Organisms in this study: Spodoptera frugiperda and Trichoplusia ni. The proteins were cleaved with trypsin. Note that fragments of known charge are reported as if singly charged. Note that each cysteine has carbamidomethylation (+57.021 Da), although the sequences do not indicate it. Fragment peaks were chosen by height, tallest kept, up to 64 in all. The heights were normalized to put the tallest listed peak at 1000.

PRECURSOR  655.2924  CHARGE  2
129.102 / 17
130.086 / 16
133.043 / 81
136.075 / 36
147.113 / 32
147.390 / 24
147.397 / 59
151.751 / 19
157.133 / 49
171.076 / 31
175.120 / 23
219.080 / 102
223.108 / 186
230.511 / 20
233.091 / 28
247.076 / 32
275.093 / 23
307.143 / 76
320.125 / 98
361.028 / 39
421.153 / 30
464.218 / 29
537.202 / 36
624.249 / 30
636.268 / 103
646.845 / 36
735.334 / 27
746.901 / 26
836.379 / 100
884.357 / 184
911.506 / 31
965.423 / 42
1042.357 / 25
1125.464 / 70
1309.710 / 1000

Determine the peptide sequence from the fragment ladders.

At charge 2+, a precursor m/z of 655.2924 gives a neutral mass of 1308.570 Da.

We read the y series from the C-terminus, starting from water plus a proton (19.018):
y1 147.113: +128.095 = K
y2 307.143: +160.030 = C(+57.02)
y4 537.202: +230.059 = a mass that would fit D + D
y5 636.268: +99.066 = V
y6 735.334: +99.066 = V
y7 836.379: +101.045 = T
y8 965.423: +129.044 = E
y9 1125.464: +160.041 = C(+57.02)
What remains between the final y ion and the whole peptide (MH+)? 184.11 = a gap that could be A + L/I

These steps get as far as [184.11]CETVV[230.059]CK, leaving the gaps open.

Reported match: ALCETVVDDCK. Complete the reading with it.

The gap of 184.11 is AL, calculated 184.121.
The gap of 230.059 is DD, calculated 230.054.
Its calculated mass is 1308.569 Da, and the precursor gives 1308.570.

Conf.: secure
Fragment matches: [(129.102, "y1-H2O"), (130.086, "y1-NH3"), (133.043, "immonium C(cam)"), (147.113, "y1"), (157.133, "a2"), (307.143, "y2"), (537.202, "y4"), (636.268, "y5"), (735.334, "y6"), (836.379, "y7"), (965.423, "y8"), (1125.464, "y9")]